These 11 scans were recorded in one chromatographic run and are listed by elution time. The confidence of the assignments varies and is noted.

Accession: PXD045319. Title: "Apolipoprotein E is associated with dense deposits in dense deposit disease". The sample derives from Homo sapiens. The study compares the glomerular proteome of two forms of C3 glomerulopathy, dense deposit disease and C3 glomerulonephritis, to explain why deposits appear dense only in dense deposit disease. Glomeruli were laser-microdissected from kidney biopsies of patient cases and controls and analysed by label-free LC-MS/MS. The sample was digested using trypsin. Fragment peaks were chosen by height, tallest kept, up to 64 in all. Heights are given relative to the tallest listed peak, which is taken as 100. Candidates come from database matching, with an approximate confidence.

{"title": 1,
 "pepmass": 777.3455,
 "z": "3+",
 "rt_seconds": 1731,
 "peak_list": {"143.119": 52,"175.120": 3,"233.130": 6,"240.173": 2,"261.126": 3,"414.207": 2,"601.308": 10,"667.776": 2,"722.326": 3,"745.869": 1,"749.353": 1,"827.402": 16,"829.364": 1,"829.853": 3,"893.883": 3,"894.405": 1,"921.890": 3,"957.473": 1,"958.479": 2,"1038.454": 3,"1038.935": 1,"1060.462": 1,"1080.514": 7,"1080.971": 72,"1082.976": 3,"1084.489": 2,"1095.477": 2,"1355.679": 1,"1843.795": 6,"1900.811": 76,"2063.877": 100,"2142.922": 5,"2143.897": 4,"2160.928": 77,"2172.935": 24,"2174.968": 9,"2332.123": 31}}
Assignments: no assignments
Possible sequences: unknown

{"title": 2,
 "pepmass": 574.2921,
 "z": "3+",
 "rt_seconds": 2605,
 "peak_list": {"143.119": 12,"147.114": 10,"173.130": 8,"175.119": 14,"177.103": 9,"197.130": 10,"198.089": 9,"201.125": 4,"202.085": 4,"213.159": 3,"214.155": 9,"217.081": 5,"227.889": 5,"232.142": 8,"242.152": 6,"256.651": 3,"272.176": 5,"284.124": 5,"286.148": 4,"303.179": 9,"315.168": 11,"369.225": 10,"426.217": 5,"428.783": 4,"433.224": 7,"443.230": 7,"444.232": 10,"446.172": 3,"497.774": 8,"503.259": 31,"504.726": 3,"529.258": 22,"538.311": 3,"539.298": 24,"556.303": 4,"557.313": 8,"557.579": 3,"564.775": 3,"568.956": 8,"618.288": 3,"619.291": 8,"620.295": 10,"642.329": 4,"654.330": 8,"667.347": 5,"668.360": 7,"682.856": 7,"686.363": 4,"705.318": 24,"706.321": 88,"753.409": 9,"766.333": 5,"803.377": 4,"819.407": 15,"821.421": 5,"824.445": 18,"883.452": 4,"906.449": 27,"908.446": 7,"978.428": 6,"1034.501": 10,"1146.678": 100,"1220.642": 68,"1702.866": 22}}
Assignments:
mz,ion
175.119,y1
232.142,y2
539.298,y4
654.330,y5
753.409,y6
824.445,y7
497.774,y9^2
1220.642,y11
682.856,y13^2
766.333,b8-H2O
242.152,int GIA
284.124,int PEG
Possible sequences:
#1 QDLGSPEGIAVDH[Carbamidomethyl]LGR (fair)

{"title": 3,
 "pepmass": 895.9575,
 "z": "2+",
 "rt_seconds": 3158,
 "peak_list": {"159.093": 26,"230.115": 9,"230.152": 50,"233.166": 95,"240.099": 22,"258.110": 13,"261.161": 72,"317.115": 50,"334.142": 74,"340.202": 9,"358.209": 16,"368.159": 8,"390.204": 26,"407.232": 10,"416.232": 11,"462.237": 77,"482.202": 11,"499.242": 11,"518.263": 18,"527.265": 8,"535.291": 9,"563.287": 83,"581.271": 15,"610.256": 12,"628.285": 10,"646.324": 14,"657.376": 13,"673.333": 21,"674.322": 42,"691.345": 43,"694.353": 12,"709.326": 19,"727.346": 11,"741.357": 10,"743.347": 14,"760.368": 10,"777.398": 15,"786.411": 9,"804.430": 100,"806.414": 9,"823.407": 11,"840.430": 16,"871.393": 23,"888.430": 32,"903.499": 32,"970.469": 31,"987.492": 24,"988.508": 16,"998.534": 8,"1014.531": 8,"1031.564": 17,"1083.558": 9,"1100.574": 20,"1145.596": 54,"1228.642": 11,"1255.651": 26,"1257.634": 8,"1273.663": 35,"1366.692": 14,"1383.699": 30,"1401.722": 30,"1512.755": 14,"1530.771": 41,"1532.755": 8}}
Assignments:
mz,ion
334.142,y2
462.237,y3
563.287,y4
691.345,y5
804.430,y6
903.499,y7
1031.564,y8
1145.596,y9
1273.663,y10
1401.722,y11
1530.771,y12
261.161,b2
390.204,b3
518.263,b4
646.324,b5
760.368,b6
888.430,b7
987.492,b8
1100.574,b9
1228.642,b10
673.333,y5-H2O
674.322,y5-NH3
1014.531,y8-NH3
1255.651,y10-H2O
1383.699,y11-H2O
1512.755,y12-H2O
743.347,b6-NH3
871.393,b7-NH3
970.469,b8-NH3
1083.558,b9-NH3
233.166,a2
230.115,int QT
230.152,int TK
240.099,int EQ-H2O
258.110,int EQ
340.202,int QTK-H2O
358.209,int QTK
416.232,int TKW
159.093,imm. W
Possible sequences:
#1 FLEQQNQVLQTKWE (firm)
Molecular formula: C81H123N21O25; Calculated monoisotopic mass: 1789.8999 Da; Specificity: one end was not made by the enzyme

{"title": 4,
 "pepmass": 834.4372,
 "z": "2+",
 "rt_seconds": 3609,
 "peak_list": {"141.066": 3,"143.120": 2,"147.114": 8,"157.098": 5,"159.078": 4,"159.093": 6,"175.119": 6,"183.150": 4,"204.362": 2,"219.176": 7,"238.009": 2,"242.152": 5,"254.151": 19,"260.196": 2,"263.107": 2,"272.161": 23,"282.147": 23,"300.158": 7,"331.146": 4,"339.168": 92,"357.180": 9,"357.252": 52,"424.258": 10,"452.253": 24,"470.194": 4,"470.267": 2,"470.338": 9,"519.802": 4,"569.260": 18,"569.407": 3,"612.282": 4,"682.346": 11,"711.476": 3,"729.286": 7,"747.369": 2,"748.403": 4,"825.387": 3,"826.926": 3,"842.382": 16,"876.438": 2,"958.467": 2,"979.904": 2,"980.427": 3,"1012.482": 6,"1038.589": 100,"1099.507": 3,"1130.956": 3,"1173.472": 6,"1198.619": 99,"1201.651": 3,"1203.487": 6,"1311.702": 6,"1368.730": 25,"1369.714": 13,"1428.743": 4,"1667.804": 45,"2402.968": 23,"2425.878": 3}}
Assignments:
mz,ion
147.114,y1
260.196,y2
357.252,y3
470.338,y4
569.407,y5
711.476,y7
1038.589,y10
519.802,y10^2
1198.619,y11
1311.702,y12
1368.730,y13
300.158,b2
357.180,b3
470.267,b4
842.382,b7
282.147,b2-H2O
339.168,b3-H2O
452.253,b4-H2O
612.282,b5-H2O
159.078,a1
272.161,a2
242.152,int AAV
331.146,int GIC[Carbamidomethyl]
470.194,int PDDAA
569.260,int PDDAAV
Possible sequences:
#1 E[Carbamidomethyl]LGIC[Carbamidomethyl]PDDAAVIPIK (speculative)
#2 [Carbamidomethyl]-ELGIC[Carbamidomethyl]PDDAAVIPIK (speculative)
These differ only in where the modification sits.

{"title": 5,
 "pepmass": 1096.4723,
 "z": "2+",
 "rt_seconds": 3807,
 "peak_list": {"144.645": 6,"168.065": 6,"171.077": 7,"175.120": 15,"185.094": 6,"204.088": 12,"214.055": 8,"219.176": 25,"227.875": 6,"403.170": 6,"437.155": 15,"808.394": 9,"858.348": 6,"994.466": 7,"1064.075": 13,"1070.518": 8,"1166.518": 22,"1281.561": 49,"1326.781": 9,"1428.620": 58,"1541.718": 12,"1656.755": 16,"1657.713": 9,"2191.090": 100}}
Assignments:
mz,ion
175.120,y1
808.394,y8
994.466,y10
1166.518,y12
1281.561,y13
1428.620,y14
1541.718,y15
1656.755,y16
437.155,b4
Possible sequences:
#1 TMGM[Oxidation]VDIFN[Deamidated]GDADLSGMTGSR (tentative)
#2 TM[Oxidation]GMVDIFN[Deamidated]GDADLSGMTGSR (tentative)
These differ only in where the modification sits.
Species: Homo sapiens

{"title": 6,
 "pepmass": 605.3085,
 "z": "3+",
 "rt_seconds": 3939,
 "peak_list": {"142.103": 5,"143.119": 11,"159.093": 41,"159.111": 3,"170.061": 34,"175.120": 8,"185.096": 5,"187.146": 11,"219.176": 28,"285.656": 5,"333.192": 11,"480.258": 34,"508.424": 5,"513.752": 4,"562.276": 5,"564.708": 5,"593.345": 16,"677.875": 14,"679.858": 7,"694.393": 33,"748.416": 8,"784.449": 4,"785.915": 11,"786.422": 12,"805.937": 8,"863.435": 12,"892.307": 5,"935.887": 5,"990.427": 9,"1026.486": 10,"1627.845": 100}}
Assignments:
mz,ion
175.120,y1
333.192,y3
480.258,y4
593.345,y5
694.393,y6
677.875,y11^2
785.915,y13^2
1627.845,y14
990.427,b8-NH3
159.093,imm. W
786.422,y13^2 isotope
Possible sequences:
#1 WGTDEEK[Methyl]FITIFGTR (tentative)
#2 WGTDEE[Methyl]KFITIFGTR (speculative)
#3 WGTDE[Methyl]EKFITIFGTR (speculative)
These differ only in where the modification sits.
Species: Homo sapiens

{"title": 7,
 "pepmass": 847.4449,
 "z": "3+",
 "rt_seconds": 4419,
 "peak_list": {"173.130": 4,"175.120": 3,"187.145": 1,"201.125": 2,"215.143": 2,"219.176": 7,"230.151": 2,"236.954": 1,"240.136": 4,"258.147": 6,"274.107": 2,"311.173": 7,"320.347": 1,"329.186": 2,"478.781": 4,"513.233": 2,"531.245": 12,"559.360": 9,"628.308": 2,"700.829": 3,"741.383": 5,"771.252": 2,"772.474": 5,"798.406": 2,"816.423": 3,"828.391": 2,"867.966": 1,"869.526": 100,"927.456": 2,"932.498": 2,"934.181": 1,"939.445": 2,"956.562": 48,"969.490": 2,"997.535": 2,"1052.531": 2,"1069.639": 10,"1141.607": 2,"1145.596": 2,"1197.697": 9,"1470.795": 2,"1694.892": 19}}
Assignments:
mz,ion
175.120,y1
559.360,y5
772.474,y8
869.526,y9
956.562,y10
478.781,y10^2
1069.639,y11
1197.697,y13
1470.795,y16
258.147,b2
329.186,b3
531.245,b5
741.383,b7
240.136,b2-H2O
311.173,b3-H2O
513.233,b5-H2O
939.445,b9-H2O
1052.531,b10-H2O
230.151,a2
173.130,int LS-CO
187.145,int TL-CO
201.125,int LS
215.143,int TL
274.107,int ASD
Possible sequences:
#1 [Carbamidomethyl]-VTASDPLDTLGSEGALSPGGVASLLR (speculative)

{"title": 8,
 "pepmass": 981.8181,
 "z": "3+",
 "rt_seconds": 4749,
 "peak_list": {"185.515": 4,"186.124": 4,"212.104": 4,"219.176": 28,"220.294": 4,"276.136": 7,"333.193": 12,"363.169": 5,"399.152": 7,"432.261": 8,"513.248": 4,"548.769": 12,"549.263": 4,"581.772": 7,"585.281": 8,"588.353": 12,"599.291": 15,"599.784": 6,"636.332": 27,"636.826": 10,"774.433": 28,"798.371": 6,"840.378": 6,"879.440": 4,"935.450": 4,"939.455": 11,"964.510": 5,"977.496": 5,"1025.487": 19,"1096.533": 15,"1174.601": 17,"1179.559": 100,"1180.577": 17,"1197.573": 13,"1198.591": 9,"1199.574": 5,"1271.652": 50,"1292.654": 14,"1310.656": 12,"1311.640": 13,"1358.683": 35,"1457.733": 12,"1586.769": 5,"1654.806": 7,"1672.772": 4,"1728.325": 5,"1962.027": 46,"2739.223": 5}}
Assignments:
mz,ion
333.193,y2
432.261,y3
588.353,y5
774.433,y6
1174.601,y10
1271.652,y11
636.332,y11^2
1358.683,y12
798.371,b6
1025.487,b9
513.248,b9^2
1096.533,b10
548.769,b10^2
1197.573,b11
599.291,b11^2
1310.656,b12
1457.733,b13
1179.559,b11-H2O
1292.654,b12-H2O
1654.806,b15-H2O
276.136,int FQ
363.169,int FQS
399.152,int PGDE
Possible sequences:
#1 TSQTWH[Carbamidomethyl]GGIATIFQSPGDEVWGVVWK (speculative)
#2 [Carbamidomethyl]-TSQTWHGGIATIFQSPGDEVWGVVWK (speculative)
These differ only in where the modification sits.

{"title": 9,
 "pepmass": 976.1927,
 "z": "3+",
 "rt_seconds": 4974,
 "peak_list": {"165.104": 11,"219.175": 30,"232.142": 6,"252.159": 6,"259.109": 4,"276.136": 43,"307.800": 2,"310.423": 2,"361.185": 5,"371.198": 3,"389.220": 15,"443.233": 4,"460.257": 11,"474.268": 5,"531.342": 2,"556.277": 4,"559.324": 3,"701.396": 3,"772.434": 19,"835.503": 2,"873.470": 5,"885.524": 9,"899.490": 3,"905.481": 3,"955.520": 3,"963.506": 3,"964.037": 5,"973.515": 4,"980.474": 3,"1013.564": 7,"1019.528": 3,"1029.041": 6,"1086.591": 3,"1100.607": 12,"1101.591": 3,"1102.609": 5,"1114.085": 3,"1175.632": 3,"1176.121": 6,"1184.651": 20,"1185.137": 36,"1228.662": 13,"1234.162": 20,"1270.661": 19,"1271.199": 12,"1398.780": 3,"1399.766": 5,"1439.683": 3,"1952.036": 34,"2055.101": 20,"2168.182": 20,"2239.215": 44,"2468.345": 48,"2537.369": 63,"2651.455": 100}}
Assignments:
mz,ion
232.142,y2
361.185,y3
474.268,y4
701.396,y6
772.434,y7
885.524,y8
1013.564,y9
1100.607,y10
1228.662,y11
1398.780,y13
899.490,y16^2
2055.101,y18
2168.182,y19
2239.215,y20
1234.162,y22^2
2651.455,y24
276.136,b2
389.220,b3
460.257,b4
559.324,b5
1019.528,y18-NH3^2
1175.632,y21-H2O^2
1176.121,y21-NH3^2
259.109,b2-NH3
443.233,b4-NH3
905.481,b16-NH3^2
Possible sequences:
#1 FQLAVEALEQEK[Methyl]QGLQSQIAQVLEGR (fair)
#2 FQLAVEALEQE[Methyl]KQGLQSQIAQVLEGR (speculative)
These differ only in where the modification sits.
Species: Homo sapiens

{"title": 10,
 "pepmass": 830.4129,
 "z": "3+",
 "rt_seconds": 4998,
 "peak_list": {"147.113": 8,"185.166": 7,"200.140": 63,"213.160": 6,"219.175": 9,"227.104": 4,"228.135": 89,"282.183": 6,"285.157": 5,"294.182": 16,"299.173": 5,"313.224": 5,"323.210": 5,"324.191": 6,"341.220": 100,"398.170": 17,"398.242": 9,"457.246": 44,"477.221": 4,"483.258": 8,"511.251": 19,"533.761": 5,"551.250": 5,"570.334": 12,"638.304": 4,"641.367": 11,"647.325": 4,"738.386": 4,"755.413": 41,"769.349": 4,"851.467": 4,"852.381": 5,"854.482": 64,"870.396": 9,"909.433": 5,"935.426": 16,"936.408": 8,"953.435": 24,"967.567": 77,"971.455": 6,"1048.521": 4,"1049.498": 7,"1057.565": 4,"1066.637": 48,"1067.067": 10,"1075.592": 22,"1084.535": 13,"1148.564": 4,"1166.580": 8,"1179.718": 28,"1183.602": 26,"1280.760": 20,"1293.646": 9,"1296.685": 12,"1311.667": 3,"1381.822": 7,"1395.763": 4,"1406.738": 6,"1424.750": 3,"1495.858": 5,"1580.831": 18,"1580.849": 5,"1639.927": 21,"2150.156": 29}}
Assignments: no assignments
Possible sequences: not identified

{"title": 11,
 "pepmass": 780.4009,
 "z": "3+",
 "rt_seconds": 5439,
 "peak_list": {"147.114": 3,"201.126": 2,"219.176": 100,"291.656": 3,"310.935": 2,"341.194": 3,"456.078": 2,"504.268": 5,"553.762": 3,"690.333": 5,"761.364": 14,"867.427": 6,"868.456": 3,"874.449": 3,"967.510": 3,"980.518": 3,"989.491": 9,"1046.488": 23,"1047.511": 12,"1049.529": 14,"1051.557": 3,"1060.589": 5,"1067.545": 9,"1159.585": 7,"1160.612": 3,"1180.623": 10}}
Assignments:
mz,ion
147.114,y1
341.194,y2
504.268,y3
690.333,y5
761.364,y6
874.449,y7
989.491,y8
1046.488,y9
1159.585,y10
1049.529,y18^2
867.427,b7
980.518,b8
1067.545,b9
1180.623,b10
Possible sequences:
#1 KIDFSEFLSLLGDIAADYH[Carbamidomethyl]K (fair)